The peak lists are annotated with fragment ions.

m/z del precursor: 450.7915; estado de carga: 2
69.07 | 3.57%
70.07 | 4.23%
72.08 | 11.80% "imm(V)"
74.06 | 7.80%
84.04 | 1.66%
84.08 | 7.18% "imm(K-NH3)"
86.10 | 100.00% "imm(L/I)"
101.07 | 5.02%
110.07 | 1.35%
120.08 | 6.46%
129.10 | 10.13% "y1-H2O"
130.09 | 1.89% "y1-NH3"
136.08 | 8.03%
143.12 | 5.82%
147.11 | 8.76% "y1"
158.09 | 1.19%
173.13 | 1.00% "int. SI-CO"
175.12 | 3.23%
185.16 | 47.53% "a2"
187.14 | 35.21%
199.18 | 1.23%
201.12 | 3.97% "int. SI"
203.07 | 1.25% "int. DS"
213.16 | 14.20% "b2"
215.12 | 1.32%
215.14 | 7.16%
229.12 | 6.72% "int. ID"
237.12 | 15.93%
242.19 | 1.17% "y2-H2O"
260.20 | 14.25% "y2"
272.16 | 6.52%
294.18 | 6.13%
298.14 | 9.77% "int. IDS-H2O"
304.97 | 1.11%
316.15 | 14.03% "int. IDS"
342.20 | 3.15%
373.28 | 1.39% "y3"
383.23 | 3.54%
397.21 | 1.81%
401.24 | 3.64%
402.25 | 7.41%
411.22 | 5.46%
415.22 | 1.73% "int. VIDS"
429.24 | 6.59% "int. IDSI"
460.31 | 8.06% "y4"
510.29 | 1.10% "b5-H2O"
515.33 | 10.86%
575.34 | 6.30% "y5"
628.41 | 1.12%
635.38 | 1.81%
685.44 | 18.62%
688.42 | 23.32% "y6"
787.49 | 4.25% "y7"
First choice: IVIDSILK
Match confidence: confident, 98%
PTMs: none
Precursor error: -0.8 ppm
Backbone bonds with an ion: 7 of 7
Probably mixed in: TLGIIGLGR, charge 2, m/z 450.29; its peaks: y1 at 175.12, b2 at 215.14, b3 at 272.16, y4 at 402.25, y5 at 515.33, y6 at 628.41, y7 at 685.44

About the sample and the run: Sample origin: Dreissena polymorpha. Protease used: trypsin. Instrument: Q Exactive.